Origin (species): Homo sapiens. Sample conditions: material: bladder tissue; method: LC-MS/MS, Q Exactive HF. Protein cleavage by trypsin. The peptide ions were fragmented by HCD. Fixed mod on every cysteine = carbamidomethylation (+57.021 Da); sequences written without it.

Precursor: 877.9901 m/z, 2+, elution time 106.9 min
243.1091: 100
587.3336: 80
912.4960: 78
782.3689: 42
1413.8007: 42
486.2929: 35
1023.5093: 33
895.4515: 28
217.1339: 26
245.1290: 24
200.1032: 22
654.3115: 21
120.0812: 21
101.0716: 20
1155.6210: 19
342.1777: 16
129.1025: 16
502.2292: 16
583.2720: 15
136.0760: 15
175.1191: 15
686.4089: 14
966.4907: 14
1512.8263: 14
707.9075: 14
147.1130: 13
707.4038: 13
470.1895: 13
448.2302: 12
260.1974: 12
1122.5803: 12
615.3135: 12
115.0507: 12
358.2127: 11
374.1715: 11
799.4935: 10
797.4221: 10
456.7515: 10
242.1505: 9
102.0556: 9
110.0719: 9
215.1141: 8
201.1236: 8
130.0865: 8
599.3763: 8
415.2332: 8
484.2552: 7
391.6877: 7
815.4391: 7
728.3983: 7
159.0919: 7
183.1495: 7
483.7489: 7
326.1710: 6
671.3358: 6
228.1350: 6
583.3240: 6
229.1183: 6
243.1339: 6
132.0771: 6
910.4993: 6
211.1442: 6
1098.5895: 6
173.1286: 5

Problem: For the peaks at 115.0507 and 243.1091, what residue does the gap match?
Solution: gap=128.0584; residue=glutamine (Q); residue mass=128.0586

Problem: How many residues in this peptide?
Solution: It has 15 residues.

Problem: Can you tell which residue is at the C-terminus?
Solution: It is lysine (K).

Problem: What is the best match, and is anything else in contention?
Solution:
1. (carb)-AQVPFEQILSLPELK, near certain

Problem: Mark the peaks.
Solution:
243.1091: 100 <b2>
587.3336: 80 <unassigned>
912.4960: 78 <unassigned>
782.3689: 42 <unassigned>
1413.8007: 42 <y12>
486.2929: 35 <y4>
1023.5093: 33 <unassigned>
895.4515: 28 <unassigned>
217.1339: 26 <unassigned>
245.1290: 24 <unassigned>
200.1032: 22 <unassigned>
654.3115: 21 <unassigned>
120.0812: 21 <imm. F>
101.0716: 20 <imm. Q>
1155.6210: 19 <unassigned>
342.1777: 16 <b3>
129.1025: 16 <y1-18>
502.2292: 16 <PFEQ internal>
583.2720: 15 <unassigned>
136.0760: 15 <unassigned>
175.1191: 15 <unassigned>
686.4089: 14 <y6>
966.4907: 14 <unassigned>
1512.8263: 14 <unassigned>
707.9075: 14 <y12^2+i>
147.1130: 13 <y1>
707.4038: 13 <y12^2>
470.1895: 13 <unassigned>
448.2302: 12 <unassigned>
260.1974: 12 <y2>
1122.5803: 12 <unassigned>
615.3135: 12 <PFEQI internal>
115.0507: 12 <b1>
358.2127: 11 <unassigned>
374.1715: 11 <PFE internal>
799.4935: 10 <y7>
797.4221: 10 <unassigned>
456.7515: 10 <unassigned>
242.1505: 9 <unassigned>
102.0556: 9 <imm. E>
110.0719: 9 <unassigned>
215.1141: 8 <a2>
201.1236: 8 <unassigned>
130.0865: 8 <y1-17>
599.3763: 8 <y5>
415.2332: 8 <unassigned>
484.2552: 7 <unassigned>
391.6877: 7 <unassigned>
815.4391: 7 <unassigned>
728.3983: 7 <PFEQIL internal>
159.0919: 7 <unassigned>
183.1495: 7 <unassigned>
483.7489: 7 <unassigned>
326.1710: 6 <unassigned>
671.3358: 6 <unassigned>
228.1350: 6 <unassigned>
583.3240: 6 <unassigned>
229.1183: 6 <unassigned>
243.1339: 6 <unassigned>
132.0771: 6 <unassigned>
910.4993: 6 <unassigned>
211.1442: 6 <unassigned>
1098.5895: 6 <unassigned>
173.1286: 5 <unassigned>

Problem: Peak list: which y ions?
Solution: y1, y2, y4, y5, y6, y7 and y12.

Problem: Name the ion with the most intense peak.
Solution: m/z 243.1091 corresponds to b2, i.e. the first 2 residues (AQ), charge 1+.

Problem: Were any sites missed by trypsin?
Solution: Zero.

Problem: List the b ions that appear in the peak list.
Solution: b1, b2 and b3.